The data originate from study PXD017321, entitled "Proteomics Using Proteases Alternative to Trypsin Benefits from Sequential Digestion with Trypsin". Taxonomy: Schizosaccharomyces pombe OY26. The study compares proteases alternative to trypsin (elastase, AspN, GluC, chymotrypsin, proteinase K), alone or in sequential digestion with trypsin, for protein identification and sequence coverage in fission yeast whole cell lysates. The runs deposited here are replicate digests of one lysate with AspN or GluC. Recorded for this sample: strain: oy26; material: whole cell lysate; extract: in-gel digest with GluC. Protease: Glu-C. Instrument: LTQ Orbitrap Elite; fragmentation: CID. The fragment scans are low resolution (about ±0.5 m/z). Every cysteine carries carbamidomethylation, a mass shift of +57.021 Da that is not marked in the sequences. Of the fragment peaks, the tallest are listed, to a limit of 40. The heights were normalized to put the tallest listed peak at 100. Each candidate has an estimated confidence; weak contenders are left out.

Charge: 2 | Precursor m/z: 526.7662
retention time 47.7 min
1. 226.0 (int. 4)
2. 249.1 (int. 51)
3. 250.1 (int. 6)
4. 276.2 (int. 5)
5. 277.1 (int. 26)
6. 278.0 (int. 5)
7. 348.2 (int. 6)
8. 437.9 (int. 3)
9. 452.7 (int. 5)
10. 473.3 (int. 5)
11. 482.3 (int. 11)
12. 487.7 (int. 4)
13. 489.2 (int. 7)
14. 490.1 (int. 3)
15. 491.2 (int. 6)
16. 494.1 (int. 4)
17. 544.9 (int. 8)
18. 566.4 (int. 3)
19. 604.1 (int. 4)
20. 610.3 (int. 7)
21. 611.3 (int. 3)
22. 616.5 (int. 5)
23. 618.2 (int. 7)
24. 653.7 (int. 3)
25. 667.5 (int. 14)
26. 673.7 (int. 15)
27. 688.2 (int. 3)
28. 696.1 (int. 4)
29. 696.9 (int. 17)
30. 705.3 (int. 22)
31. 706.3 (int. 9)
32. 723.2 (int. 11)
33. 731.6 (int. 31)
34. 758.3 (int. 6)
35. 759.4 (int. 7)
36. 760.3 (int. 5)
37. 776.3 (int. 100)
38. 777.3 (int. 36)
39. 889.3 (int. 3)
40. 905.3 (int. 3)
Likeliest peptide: YLASENVKE 99%
PTMs: none
Chemical formula: C46H73N11O17
Calculated monoisotopic mass: 1051.5186 Da
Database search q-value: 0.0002
Protein: Eukaryotic translation initiation factor 3 subunit M (eif3m, Q09722)
Taxon: Schizosaccharomyces pombe
Observed mass: 1051.518 Da
Stretches of unproven order: Y1-L2, N6-V7
Annotated peaks: 276.2 y2, 489.2 y4, 618.2 y5, 705.3 y6, 776.3 y7, 277.1 b2, 348.2 b3, 905.3 b8, 688.2 y6-NH3, 758.3 y7-H2O, 249.1 a2, 490.1 y4 iso1, 706.3 y6 iso1